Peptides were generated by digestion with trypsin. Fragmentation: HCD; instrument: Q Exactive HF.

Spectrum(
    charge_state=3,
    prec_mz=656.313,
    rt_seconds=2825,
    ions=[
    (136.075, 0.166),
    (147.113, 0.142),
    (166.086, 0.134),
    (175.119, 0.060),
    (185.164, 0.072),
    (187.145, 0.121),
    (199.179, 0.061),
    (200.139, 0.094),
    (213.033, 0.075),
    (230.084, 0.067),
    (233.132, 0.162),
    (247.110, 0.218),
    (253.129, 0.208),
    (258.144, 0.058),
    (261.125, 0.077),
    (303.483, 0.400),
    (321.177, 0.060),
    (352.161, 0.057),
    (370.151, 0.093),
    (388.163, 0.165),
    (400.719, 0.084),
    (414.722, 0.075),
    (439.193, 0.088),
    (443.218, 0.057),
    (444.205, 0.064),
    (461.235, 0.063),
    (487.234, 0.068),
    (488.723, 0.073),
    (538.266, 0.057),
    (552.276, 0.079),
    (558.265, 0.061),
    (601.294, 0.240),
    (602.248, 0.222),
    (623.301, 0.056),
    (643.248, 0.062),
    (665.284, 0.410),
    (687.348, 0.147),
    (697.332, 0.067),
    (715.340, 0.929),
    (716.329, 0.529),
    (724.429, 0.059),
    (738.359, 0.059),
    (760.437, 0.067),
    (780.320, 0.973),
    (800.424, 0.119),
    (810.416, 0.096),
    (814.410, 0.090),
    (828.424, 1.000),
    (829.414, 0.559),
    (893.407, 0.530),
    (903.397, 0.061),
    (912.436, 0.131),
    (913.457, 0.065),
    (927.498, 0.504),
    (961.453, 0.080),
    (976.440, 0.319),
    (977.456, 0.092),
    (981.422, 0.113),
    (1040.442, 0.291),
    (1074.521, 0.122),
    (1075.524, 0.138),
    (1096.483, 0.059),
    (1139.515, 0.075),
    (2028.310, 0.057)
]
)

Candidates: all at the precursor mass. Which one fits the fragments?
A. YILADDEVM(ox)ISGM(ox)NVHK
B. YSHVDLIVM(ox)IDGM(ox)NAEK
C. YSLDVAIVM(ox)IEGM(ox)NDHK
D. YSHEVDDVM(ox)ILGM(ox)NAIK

B, peptide YSHVDLIVM(ox)IDGM(ox)NAEK. Matched b and y ions stand at 1 for A, 15 for B, 1 for C and 2 for D.

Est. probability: 0.99
Peak labels:
y1 147.113
y4 461.235
y6 665.284
y7 780.320
y8 893.407
y9 1040.442
y10 1139.515
b3 388.163
b4 487.234
b5 602.248
b6 715.340
b7 828.424
b7^2 414.722
b8 927.498
b9 1074.521
y2-H2O 258.144
y4-H2O 443.218
y4-NH3 444.205
y6-CH4SO 601.294
y9-CH4SO 976.440
b3-H2O 370.151
b6-H2O 697.332
b7-H2O 810.416
a6 687.348
M(ox)I-CO internal 233.132
VM(ox) internal 247.110
M(ox)I internal 261.125
HVD internal 352.161
SHVD internal 439.193
imm. Y 136.075
b9 isotope 1075.524